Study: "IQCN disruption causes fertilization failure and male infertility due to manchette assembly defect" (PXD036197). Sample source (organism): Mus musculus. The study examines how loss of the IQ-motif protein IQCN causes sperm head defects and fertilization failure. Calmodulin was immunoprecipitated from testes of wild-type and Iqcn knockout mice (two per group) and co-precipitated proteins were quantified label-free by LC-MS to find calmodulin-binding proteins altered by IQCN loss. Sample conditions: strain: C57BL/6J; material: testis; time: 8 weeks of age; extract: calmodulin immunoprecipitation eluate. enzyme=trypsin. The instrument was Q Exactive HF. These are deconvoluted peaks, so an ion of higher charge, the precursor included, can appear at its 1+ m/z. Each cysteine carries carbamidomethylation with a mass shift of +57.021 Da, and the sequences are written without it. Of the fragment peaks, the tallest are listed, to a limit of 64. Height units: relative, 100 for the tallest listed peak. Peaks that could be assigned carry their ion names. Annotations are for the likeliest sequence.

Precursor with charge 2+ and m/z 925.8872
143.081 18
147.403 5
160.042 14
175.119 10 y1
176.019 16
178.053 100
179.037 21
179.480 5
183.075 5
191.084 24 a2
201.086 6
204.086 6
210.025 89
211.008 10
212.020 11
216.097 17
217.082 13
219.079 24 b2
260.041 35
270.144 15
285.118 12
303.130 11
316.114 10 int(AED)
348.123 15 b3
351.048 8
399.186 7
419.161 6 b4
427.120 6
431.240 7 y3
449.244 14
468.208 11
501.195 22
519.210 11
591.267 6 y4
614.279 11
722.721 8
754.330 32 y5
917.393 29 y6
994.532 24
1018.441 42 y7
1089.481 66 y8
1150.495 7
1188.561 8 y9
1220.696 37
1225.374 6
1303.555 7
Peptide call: SMEAEDVATYYCQQR (0.99)
Modifications: only the fixed ones | Chemical formula: C76H115N21O29S2 | Precursor error: -0.7 ppm | Matched intensity: 32% | Observed mass: 1849.760 Da